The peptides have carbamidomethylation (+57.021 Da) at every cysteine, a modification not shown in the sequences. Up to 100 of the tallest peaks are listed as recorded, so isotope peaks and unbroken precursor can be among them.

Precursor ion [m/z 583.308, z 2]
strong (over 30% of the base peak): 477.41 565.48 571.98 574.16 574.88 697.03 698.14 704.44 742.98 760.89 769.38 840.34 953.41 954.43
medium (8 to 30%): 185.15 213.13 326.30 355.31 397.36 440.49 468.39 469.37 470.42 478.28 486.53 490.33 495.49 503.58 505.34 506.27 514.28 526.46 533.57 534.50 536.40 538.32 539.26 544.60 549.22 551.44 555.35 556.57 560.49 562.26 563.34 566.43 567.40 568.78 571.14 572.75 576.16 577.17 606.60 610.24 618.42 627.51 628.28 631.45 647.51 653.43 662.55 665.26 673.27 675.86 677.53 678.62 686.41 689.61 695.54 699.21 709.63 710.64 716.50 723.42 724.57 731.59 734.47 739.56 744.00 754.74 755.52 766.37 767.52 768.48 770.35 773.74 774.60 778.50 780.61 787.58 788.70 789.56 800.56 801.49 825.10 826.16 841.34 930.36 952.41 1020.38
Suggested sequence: VLIAACDTFR [very likely]
Molecular formula: C51H84N14O15S
Monoisotopic mass: 1164.5961 Da
Backbone bonds with an ion: 5 of 9
Observed mass: 1164.601 Da
Residues the ladder does not order: V1-L2, D7-R10
Peaks accounted for:
mz,ion
538.32,y4
698.14,y5
769.38,y6
840.34,y7
953.41,y8
477.41,y8 2+
213.13,b2
326.30,b3
397.36,b4
628.28,b6
610.24,b6-H2O
185.15,a2
468.39,b5 or y8-H2O 2+
574.16,parent-H2O 2+
699.21,y5 13C
770.35,y6 13C
841.34,y7 13C
954.43,y8 13C

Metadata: The sample is from Magallana gigas. Sample conditions: material: gill mitochondria; extract: phosphoprotein-enriched mitochondrial proteins. Digestion protease: trypsin. The fragment scans are low resolution (about ±0.5 m/z).